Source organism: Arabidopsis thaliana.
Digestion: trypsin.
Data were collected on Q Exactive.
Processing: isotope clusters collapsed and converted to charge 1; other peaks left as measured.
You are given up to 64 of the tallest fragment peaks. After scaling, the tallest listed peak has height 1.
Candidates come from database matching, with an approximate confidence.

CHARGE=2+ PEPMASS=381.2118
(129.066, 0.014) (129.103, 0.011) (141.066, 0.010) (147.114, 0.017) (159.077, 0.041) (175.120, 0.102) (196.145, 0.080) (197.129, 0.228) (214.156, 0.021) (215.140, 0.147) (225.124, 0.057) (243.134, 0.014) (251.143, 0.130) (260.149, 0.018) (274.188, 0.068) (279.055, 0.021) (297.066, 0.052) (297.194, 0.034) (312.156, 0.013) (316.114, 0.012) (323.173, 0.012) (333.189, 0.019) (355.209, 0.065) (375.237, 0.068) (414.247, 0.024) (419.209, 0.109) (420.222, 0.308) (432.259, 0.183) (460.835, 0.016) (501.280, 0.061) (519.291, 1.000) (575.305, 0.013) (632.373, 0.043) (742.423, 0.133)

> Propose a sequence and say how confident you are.
ELSGTVR
Match confidence: 99%

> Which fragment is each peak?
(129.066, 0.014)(?) (129.103, 0.011)(?) (141.066, 0.010)(internal GT-H2O) (147.114, 0.017)(?) (159.077, 0.041)(internal GT) (175.120, 0.102)(y_1) (196.145, 0.080)(?) (197.129, 0.228)(?) (214.156, 0.021)(?) (215.140, 0.147)(a_2) (225.124, 0.057)(b_2-H2O) (243.134, 0.014)(b_2) (251.143, 0.130)(y_5-H2O 2+) (260.149, 0.018)(y_5 2+) (274.188, 0.068)(y_2) (279.055, 0.021)(?) (297.066, 0.052)(?) (297.194, 0.034)(?) (312.156, 0.013)(b_3-H2O) (316.114, 0.012)(?) (323.173, 0.012)(?) (333.189, 0.019)(?) (355.209, 0.065)(?) (375.237, 0.068)(y_3) (414.247, 0.024)(y_4-H2O) (419.209, 0.109)(?) (420.222, 0.308)(?) (432.259, 0.183)(y_4) (460.835, 0.016)(?) (501.280, 0.061)(y_5-H2O) (519.291, 1.000)(y_5) (575.305, 0.013)(?) (632.373, 0.043)(y_6) (742.423, 0.133)(?)

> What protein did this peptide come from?
Large ribosomal subunit protein uL11z (RPL12A, P50883), residues 125 to 131; number of other genes with the same peptide: 1.

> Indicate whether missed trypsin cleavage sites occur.
No missed sites.

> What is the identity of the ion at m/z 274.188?
m/z 274.188 is y_2: the last 2 residues (VR), charge 1+.

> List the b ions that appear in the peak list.
b2.